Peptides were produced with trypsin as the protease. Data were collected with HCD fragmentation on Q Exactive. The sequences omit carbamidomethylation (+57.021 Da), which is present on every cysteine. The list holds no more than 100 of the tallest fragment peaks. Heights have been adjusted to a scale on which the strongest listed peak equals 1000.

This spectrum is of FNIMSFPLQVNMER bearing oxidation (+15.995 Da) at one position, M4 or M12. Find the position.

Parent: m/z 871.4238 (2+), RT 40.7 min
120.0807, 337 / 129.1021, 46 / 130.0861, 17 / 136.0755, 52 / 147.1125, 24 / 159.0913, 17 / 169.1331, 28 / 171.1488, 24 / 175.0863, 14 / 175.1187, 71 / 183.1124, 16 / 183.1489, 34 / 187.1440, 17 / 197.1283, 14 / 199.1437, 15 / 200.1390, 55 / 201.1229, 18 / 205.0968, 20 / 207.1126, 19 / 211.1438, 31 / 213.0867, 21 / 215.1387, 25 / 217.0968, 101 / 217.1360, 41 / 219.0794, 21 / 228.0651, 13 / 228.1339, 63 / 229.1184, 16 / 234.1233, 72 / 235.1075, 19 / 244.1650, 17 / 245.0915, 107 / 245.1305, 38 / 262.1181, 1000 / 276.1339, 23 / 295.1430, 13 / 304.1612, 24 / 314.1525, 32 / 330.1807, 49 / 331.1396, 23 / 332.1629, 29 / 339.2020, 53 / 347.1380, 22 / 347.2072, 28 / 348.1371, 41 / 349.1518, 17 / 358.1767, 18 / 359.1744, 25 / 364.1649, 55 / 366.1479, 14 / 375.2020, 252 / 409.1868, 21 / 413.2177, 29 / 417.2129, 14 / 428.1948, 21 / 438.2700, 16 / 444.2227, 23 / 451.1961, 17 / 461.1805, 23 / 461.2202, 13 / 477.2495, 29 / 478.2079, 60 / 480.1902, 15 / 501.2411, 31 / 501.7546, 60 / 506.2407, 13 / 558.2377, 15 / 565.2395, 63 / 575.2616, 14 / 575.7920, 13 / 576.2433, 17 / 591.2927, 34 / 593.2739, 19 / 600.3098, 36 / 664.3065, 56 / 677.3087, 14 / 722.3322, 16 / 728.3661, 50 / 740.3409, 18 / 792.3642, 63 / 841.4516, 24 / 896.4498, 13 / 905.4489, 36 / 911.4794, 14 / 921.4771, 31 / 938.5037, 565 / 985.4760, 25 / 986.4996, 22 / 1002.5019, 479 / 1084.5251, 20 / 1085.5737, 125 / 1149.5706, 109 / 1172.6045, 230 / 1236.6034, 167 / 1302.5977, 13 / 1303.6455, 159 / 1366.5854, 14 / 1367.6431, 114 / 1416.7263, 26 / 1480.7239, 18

Assigned site M12: FNIMSFPLQVNM[+15.9949]ER. Localization to M12 is in line with y8 at 1002.5019, y9 at 1149.5706 and y10 at 1236.6034; localization to M4 is not.

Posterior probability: 0.99
Ion assignments:
175.1187: y1
304.1612: y2
451.1961: y3
565.2395: y4
664.3065: y5
792.3642: y6
905.4489: y7
1002.5019: y8
501.7546: y8++
1149.5706: y9
1236.6034: y10
1367.6431: y11
1480.7239: y12
262.1181: b2
375.2020: b3
506.2407: b4
593.2739: b5
740.3409: b6
501.2411: y4-CH4SO
600.3098: y5-CH4SO
728.3661: y6-CH4SO
841.4516: y7-CH4SO
444.2227: y7-H2O++
938.5037: y8-CH4SO
985.4760: y8-NH3
1085.5737: y9-CH4SO
1172.6045: y10-CH4SO
1303.6455: y11-CH4SO
1416.7263: y12-CH4SO
245.0915: b2-NH3
358.1767: b3-NH3
575.2616: b5-H2O
576.2433: b5-NH3
722.3322: b6-H2O
234.1233: a2
347.2072: a3
183.1489: internal PL-CO
200.1390: internal NI-CO
207.1126: internal SF-CO
211.1438: internal PL
217.0968: internal SF-H2O
217.1360: internal IM-CO
219.0794: internal MS
228.1339: internal NI
235.1075: internal SF
245.1305: internal IM
314.1525: internal IMS-H2O
332.1629: internal IMS
339.2020: internal PLQ
348.1371: internal MSF-H2O
359.1744: internal NIM
366.1479: internal MSF
438.2700: internal PLQV
120.0807: F immonium